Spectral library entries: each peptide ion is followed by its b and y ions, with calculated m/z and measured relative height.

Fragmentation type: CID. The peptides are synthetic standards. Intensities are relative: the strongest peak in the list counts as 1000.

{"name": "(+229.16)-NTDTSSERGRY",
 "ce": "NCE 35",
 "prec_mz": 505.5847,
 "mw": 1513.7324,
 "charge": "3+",
 "m_z": [276.156, 344.213, 395.204, 427.709, 445.261, 478.233, 560.288, 586.271, 661.335, 680.347, 748.367, 964.442],
 "I": [58, 12, 23, 58, 128, 1000, 535, 12, 23, 70, 12, 12],
 "annotation": ["y4²⁺", "b1", "y3", "y7²⁺", "b2", "y8²⁺", "b3", "y10²⁺", "b4", "y5", "b5", "b7"]}

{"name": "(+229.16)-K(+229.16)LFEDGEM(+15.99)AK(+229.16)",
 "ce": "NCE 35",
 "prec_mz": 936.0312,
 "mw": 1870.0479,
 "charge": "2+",
 "m_z": [587.428, 780.412, 895.439, 976.623, 1091.650, 1277.714],
 "I": [91, 636, 364, 182, 1000, 91],
 "annotation": ["b1", "y5", "y6", "b4", "b5", "b7"]}

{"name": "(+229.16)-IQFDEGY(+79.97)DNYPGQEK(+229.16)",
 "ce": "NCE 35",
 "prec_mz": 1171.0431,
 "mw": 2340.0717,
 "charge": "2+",
 "m_z": [343.254, 376.276, 471.313, 505.318, 590.296, 618.381, 633.377, 690.398, 733.408, 740.321, 787.451, 804.843, 862.451, 919.472, 935.890, 950.514, 999.920, 1064.557, 1162.502, 1179.584, 1277.529, 1391.572, 1422.614, 1479.635, 1554.635, 1608.678, 1651.688, 1708.709, 1723.705, 1836.768, 1870.773, 1965.811],
 "I": [40, 130, 130, 80, 40, 90, 60, 70, 730, 10, 970, 10, 280, 70, 20, 180, 20, 1000, 90, 80, 580, 160, 30, 180, 440, 30, 10, 20, 50, 50, 50, 70],
 "annotation": ["b1", "y1", "b2", "y2", "y8²⁺", "b3", "y3", "y4", "b4", "y10²⁺", "y5", "y11²⁺", "b5", "b6", "y13²⁺", "y6", "y14²⁺", "y7", "b7", "y8", "b8", "b9", "y9", "y10", "b10", "y11", "b11", "b12", "y12", "b13", "y13", "b14"]}

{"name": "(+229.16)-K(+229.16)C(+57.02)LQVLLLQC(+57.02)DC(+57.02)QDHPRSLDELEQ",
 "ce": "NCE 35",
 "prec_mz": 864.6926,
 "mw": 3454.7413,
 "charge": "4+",
 "m_z": [430.775, 495.249, 544.339, 587.428, 600.881, 612.304, 657.423, 713.965, 714.977, 746.357, 747.459, 777.994, 790.743, 813.862, 823.390, 833.389, 875.127, 904.138, 915.523, 941.833, 951.391, 980.175, 988.601, 989.490, 995.538, 1015.421, 1023.189, 1059.567, 1060.884, 1071.963, 1086.543, 1087.670, 1103.898, 1117.081, 1128.505, 1185.610, 1200.754, 1223.601, 1234.581, 1313.838, 1426.922],
 "I": [83, 333, 292, 83, 458, 167, 750, 458, 83, 167, 83, 292, 917, 333, 42, 208, 42, 83, 708, 167, 83, 792, 83, 83, 125, 42, 833, 167, 625, 125, 542, 292, 1000, 833, 83, 250, 83, 125, 42, 83, 83],
 "annotation": ["b3²⁺", "y8²⁺", "b5²⁺", "b1", "b6²⁺", "y10²⁺", "b7²⁺", "b8²⁺", "y17³⁺", "y6", "b2", "b9²⁺", "b15³⁺", "y13²⁺", "y20³⁺", "y7", "b17³⁺", "b18³⁺", "b11²⁺", "b19³⁺", "y15²⁺", "b20³⁺", "b4", "y8", "b12²⁺", "y16²⁺", "b21³⁺", "b13²⁺", "b22³⁺", "y17²⁺", "y9", "b5", "b23³⁺", "b14²⁺", "y18²⁺", "b15²⁺", "b6", "y10", "y20²⁺", "b7", "b8"]}

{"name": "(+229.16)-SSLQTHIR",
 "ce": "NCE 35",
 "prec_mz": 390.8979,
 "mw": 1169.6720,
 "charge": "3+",
 "m_z": [175.119, 213.135, 263.658, 288.203, 317.202, 327.688, 384.230, 404.234, 425.262, 442.245, 498.787, 517.318, 526.310, 645.377, 654.368, 746.425],
 "I": [189, 178, 167, 256, 33, 56, 67, 344, 511, 189, 156, 300, 1000, 133, 89, 56],
 "annotation": ["y1", "y3²⁺", "y4²⁺", "y2", "b1", "y5²⁺", "y6²⁺", "b2", "y3", "b6²⁺", "b7²⁺", "b3", "y4", "b4", "y5", "b5"]}

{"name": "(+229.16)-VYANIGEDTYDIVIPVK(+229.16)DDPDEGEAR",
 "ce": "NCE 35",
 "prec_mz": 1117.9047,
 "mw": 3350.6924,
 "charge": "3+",
 "m_z": [329.239, 432.220, 492.302, 561.263, 563.339, 676.290, 677.382, 680.831, 773.342, 778.891, 790.466, 835.433, 847.488, 884.968, 888.369, 941.510, 976.530, 999.023, 1003.396, 1091.557, 1131.079, 1175.159, 1188.592, 1192.605, 1232.672, 1281.624, 1290.186, 1338.166, 1355.668, 1360.654, 1395.188, 1396.226, 1430.706, 1459.723, 1460.747, 1470.695, 1489.258, 1512.238, 1553.779, 1556.775, 1583.779, 1589.298, 1669.859, 1682.848, 1768.928, 1795.932],
 "I": [10, 40, 30, 240, 50, 10, 90, 30, 750, 100, 130, 40, 30, 30, 110, 230, 70, 10, 20, 120, 20, 40, 30, 30, 210, 50, 1000, 40, 30, 30, 30, 210, 20, 10, 50, 180, 20, 60, 50, 300, 50, 40, 40, 60, 10, 120],
 "annotation": ["b1", "y4", "b2", "y5", "b3", "y6", "b4", "y10²⁺", "y7", "y12²⁺", "b5", "y13²⁺", "b6", "y14²⁺", "y8", "y15²⁺", "b7", "y16²⁺", "y9", "b8", "y18²⁺", "b17²⁺", "y19²⁺", "b9", "b18²⁺", "y21²⁺", "b19²⁺", "y22²⁺", "b10", "y10", "y23²⁺", "b21²⁺", "y24²⁺", "y11", "b22²⁺", "b11", "b23²⁺", "y25²⁺", "b24²⁺", "y12", "b12", "b25²⁺", "y13", "b13", "y14", "b14"]}

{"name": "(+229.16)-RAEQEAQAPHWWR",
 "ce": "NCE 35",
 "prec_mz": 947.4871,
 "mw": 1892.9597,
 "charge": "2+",
 "m_z": [361.198, 386.271, 457.308, 521.778, 547.278, 557.296, 586.351, 605.823, 674.352, 714.410, 767.392, 781.389, 843.452, 852.426, 860.431, 914.489, 980.485, 1042.548, 1051.522, 1113.585, 1180.565, 1210.638, 1308.623, 1347.697, 1437.666, 1508.703, 1533.776, 1719.855],
 "I": [48, 238, 143, 95, 143, 143, 476, 95, 857, 238, 476, 810, 857, 381, 762, 714, 95, 476, 1000, 714, 143, 48, 619, 286, 95, 381, 95, 428],
 "annotation": ["y2", "b1", "b2", "b7²⁺", "y3", "b8²⁺", "b3", "b9²⁺", "b10²⁺", "b4", "b11²⁺", "y5", "b5", "y6", "b12²⁺", "b6", "y7", "b7", "y8", "b8", "y9", "b9", "y10", "b10", "y11", "y12", "b11", "b12"]}

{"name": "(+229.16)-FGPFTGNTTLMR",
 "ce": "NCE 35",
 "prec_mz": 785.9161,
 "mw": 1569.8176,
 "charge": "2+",
 "m_z": [306.159, 377.239, 419.243, 434.260, 520.291, 531.313, 569.290, 597.800, 621.339, 678.381, 735.382, 779.429, 792.403, 836.450, 893.451, 950.493, 1040.519, 1051.541, 1137.572, 1152.589, 1194.594, 1265.673, 1396.713],
 "I": [30, 390, 40, 320, 50, 20, 20, 10, 80, 250, 130, 40, 130, 100, 210, 180, 50, 80, 570, 170, 1000, 190, 240],
 "annotation": ["y2", "b1", "y3", "b2", "y4", "b3", "y10²⁺", "y11²⁺", "y5", "b4", "y6", "b5", "y7", "b6", "y8", "b7", "y9", "b8", "y10", "b9", "y11", "b10", "b11"]}

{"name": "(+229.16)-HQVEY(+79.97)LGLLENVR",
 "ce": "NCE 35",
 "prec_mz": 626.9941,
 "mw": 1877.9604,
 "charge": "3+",
 "m_z": [248.147, 274.187, 297.682, 362.203, 367.229, 372.224, 388.230, 457.277, 483.718, 495.288, 517.273, 540.260, 568.771, 578.792, 594.356, 630.357, 643.313, 681.855, 692.847, 723.399, 743.441, 746.376, 756.877, 800.462, 803.397, 852.932, 913.547, 966.428, 1079.512, 1136.534, 1156.576, 1249.618],
 "I": [20, 20, 20, 90, 30, 30, 110, 30, 750, 50, 360, 260, 1000, 50, 190, 20, 30, 80, 20, 50, 150, 120, 10, 470, 60, 100, 80, 30, 20, 40, 20, 10],
 "annotation": ["b2²⁺", "y2", "b3²⁺", "b4²⁺", "b1", "y6²⁺", "y3", "y8²⁺", "b5²⁺", "b2", "y4", "b6²⁺", "b7²⁺", "y9²⁺", "b3", "y5", "y10²⁺", "b9²⁺", "y11²⁺", "b4", "y6", "b10²⁺", "y12²⁺", "y7", "b11²⁺", "b12²⁺", "y8", "b5", "b6", "b7", "y9", "b8"]}

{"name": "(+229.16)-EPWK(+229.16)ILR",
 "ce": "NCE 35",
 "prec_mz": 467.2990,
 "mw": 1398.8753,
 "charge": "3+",
 "m_z": [175.119, 288.203, 359.213, 401.287, 456.266, 472.816, 500.305, 521.342, 556.847, 613.389, 642.345],
 "I": [170, 20, 300, 20, 20, 10, 690, 1000, 790, 590, 10],
 "annotation": ["y1", "y2", "b1", "y3", "b2", "y5²⁺", "b4²⁺", "y6²⁺", "b5²⁺", "b6²⁺", "b3"]}

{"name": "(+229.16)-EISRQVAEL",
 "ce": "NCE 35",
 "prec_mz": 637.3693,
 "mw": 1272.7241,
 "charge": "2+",
 "m_z": [358.219, 359.213, 422.248, 471.782, 472.297, 507.301, 559.329, 571.822, 715.430, 802.442, 843.489, 915.526, 942.557, 1013.594, 1142.637],
 "I": [110, 120, 90, 130, 100, 280, 70, 1000, 100, 110, 10, 190, 30, 50, 20],
 "annotation": ["b4²⁺", "b1", "b5²⁺", "b6²⁺", "b2", "b7²⁺", "b3", "b8²⁺", "b4", "y7", "b5", "y8", "b6", "b7", "b8"]}

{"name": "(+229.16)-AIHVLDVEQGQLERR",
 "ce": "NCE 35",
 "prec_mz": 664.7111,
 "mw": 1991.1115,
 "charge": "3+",
 "m_z": [230.635, 276.179, 301.207, 325.713, 331.220, 351.206, 379.717, 382.255, 414.291, 439.768, 443.746, 460.263, 489.303, 508.268, 551.350, 553.824, 557.802, 573.347, 615.315, 617.853, 646.364, 650.419, 701.405, 710.393, 721.392, 758.427, 763.503, 766.935, 789.921, 831.457, 846.463, 878.530, 886.485, 909.507, 977.598, 1015.528, 1106.641, 1114.596, 1234.699, 1291.721],
 "I": [110, 80, 80, 80, 150, 10, 20, 50, 130, 370, 170, 20, 90, 10, 190, 100, 1000, 40, 80, 70, 210, 290, 50, 100, 80, 60, 90, 100, 80, 210, 140, 530, 20, 320, 90, 10, 100, 30, 20, 20],
 "annotation": ["y3²⁺", "b3²⁺", "b1", "b4²⁺", "y2", "y5²⁺", "y6²⁺", "b5²⁺", "b2", "b6²⁺", "y7²⁺", "y3", "b7²⁺", "y8²⁺", "b3", "b8²⁺", "y9²⁺", "y4", "y10²⁺", "b9²⁺", "b10²⁺", "b4", "y5", "b11²⁺", "y12²⁺", "y6", "b5", "b12²⁺", "y13²⁺", "b13²⁺", "y14²⁺", "b6", "y7", "b14²⁺", "b7", "y8", "b8", "y9", "b9", "b10"]}